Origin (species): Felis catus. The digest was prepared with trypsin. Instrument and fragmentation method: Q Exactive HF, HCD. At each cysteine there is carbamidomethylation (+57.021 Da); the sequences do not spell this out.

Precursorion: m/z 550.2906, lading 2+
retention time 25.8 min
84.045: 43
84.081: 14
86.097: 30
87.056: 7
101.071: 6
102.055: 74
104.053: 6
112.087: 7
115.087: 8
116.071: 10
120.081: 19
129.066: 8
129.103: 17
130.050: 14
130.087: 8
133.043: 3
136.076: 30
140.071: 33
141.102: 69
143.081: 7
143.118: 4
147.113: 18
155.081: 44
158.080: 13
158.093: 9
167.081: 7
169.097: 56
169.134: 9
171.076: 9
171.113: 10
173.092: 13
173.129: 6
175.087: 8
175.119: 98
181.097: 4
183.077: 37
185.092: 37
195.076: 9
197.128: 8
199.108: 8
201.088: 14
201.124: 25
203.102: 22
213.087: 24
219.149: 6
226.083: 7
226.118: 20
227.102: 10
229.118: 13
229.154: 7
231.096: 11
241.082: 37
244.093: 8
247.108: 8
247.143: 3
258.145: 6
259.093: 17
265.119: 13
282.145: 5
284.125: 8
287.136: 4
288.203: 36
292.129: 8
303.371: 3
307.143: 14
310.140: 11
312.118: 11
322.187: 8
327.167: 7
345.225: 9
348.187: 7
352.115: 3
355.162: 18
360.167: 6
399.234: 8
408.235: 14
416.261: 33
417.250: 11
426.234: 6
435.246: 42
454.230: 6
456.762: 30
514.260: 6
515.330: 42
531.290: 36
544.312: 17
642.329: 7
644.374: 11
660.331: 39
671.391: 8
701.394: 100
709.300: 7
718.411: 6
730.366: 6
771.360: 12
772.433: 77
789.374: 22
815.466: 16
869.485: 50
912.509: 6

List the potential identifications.
#1 ETPAGEVAAVR - very high

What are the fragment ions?
- immonium E-H2O, 84.045
- a1+, 102.055
- immonium R-NH3, 112.087
- y1-NH3+, 158.093
- y1+, 175.119
- a2+, 203.102
- b2-H2O+, 213.087
- int PAG, 226.118
- b2+, 231.096
- b3-H2O+, 310.140
- int TPAG, 327.167
- y3+, 345.225
- int PAGE, 355.162
- y4-NH3+, 399.234
- y4+, 416.261
- y9++, 435.246
- int PAGEV, 454.230
- y5+, 515.330
- y6+, 644.374
- y7+, 701.394
- y8+, 772.433
- y9+, 869.485

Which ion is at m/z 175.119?
That peak, m/z 175.119, is y1+: the last residue (R), charge 1+.

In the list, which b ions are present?
b2.

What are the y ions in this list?
y1, y3, y4, y5, y6, y7, y8 and y9.